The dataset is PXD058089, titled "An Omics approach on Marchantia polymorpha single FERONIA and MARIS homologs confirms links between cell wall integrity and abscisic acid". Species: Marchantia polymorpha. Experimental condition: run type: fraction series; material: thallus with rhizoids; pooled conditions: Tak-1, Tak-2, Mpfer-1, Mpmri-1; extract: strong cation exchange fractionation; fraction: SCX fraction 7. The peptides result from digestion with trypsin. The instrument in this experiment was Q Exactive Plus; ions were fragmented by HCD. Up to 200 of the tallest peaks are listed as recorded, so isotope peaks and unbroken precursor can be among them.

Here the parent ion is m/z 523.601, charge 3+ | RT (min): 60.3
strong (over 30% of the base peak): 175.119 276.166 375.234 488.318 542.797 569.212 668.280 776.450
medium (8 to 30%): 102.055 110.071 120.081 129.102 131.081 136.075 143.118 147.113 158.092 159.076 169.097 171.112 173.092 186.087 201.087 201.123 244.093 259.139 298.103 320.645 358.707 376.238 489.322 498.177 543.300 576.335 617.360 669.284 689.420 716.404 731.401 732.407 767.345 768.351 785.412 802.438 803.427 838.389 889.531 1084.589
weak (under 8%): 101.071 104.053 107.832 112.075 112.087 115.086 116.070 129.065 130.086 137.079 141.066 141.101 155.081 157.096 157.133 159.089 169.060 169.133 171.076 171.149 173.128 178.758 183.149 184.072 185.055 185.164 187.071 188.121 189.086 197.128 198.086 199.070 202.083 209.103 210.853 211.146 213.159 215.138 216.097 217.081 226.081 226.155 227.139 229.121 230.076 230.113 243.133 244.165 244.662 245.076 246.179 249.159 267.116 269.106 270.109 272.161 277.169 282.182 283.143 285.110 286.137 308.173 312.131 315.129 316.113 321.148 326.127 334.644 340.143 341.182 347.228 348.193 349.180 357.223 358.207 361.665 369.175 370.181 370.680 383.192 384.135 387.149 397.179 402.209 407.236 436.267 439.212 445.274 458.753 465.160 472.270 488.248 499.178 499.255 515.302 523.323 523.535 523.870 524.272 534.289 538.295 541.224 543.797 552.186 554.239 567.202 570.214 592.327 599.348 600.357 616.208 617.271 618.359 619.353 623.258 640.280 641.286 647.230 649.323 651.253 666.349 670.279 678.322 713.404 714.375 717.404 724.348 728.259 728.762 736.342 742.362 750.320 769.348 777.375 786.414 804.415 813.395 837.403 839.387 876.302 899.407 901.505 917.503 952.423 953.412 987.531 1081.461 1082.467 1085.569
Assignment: NDMHAVVANELVTR
Reliability: very high, 99%
Modified residues: none; Elemental formula: C65H109N21O22S; Calculated monoisotopic mass: 1567.7777 Da; Order taken from the database: N1-D2, M3-H4
What each peak is: 375.23 y3, 488.32 y4, 668.28 b6, 569.21 b5, 276.17 y2, 175.12 y1, 767.35 b7, 731.40 y6, 617.36 y5, 102.06 Imm-E, 802.44 y7, 838.39 b8, 143.12 internal-AV-CO, 669.28 b6 isotope, 376.24 y3 isotope, 498.18 b4, 768.35 b7 isotope, 186.09 internal-AN, 259.14 y2-NH3, 201.12 internal-VT, 489.32 y4 isotope, 110.07 Imm-H, 785.41 y7-NH3, 158.09 y1-NH3, 244.09 internal-NE, 171.11 internal-AV, 732.41 y6 isotope, 952.42 b9, 599.35 y5-H2O, 651.25 b6-NH3, 1081.46 b10, 173.13 internal-VT-CO, 714.38 y6-NH3, 839.39 b8 isotope, 570.21 b5 isotope, 185.16 internal-LV-CO, 750.32 b7-NH3, 226.08 internal-NE-H2O, 334.64 b6²⁺, 618.36 y5 isotope, 901.51 y8, 230.08 b2, 216.10 internal-NE-CO, 104.05 Imm-M, 552.19 b5-NH3, 407.24 internal-HAVV, 188.12 y3²⁺, 277.17 y2 isotope, 439.21 internal-MHAV, 215.14 internal-EL-CO, 786.41 y7-NH3 isotope, 269.11 internal-MH, 358.21 y3-NH3, 112.09 Imm-R-NH3, 1082.47 b10 isotope, 499.18 b4 isotope, 213.16 internal-LV, 308.17 internal-HAV, 202.08 a2, 243.13 internal-EL, 315.13 internal-ANE, 209.10 internal-HA, 340.14 internal-MHA, 285.11 b5²⁺, 769.35 b7 2nd isotope, 384.14 internal-DMH, 326.13 b6-NH3²⁺, 357.22 y3-H2O, 244.66 y4²⁺
Likely interfering peptide: SALSITQSLK, 2+, precursor 524.31. Ions: 147.11 y1, 159.08 b2, 272.16 b3, 347.23 y3, 576.34 y5, 689.42 y6, 776.45 y7, 889.53 y8